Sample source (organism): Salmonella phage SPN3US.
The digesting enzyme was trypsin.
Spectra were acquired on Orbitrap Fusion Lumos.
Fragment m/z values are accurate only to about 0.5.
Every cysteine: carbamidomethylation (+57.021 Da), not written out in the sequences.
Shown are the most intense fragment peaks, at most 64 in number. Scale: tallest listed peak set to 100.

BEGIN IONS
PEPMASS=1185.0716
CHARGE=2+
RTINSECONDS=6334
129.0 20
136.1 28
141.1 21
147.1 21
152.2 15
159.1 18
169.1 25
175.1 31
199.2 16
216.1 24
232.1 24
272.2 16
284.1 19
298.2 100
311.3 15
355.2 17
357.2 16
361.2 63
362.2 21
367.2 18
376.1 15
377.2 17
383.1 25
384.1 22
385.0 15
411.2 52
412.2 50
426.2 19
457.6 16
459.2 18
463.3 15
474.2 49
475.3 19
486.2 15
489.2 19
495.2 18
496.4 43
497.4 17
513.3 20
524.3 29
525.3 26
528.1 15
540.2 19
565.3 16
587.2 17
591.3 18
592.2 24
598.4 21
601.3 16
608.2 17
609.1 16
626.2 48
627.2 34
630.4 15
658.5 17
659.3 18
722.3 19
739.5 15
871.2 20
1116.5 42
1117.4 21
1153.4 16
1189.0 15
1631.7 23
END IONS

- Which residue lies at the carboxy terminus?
  That is arginine (R).

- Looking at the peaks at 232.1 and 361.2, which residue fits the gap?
  Spacing 129.1 -> glutamate (E), residue mass 129.0.

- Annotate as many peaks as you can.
  136.1 (imm(Y)), 175.1 (y1), 199.2 (b2-17), 216.1 (b2), 232.1 (y2), 361.2 (y3), 362.2 (y3 isotope), 367.2 (b4-17), 474.2 (y4), 475.3 (y4 isotope), 495.2 (b5-18), 513.3 (b5), 587.2 (y5), 598.4 (a6), 608.2 (b6-18), 626.2 (b6), 658.5 (y6), 722.3 (b7-17), 739.5 (b7)

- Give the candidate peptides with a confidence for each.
  TNPAELLYAEDFAEM[Oxidation]ALIEGR
Match probability: 0.99

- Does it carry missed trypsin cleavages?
  Zero.

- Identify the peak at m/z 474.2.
  Peak at m/z 474.2, assigned y4: the last 4 residues (IEGR), charge 1+.

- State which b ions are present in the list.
  b2, b5, b6 and b7.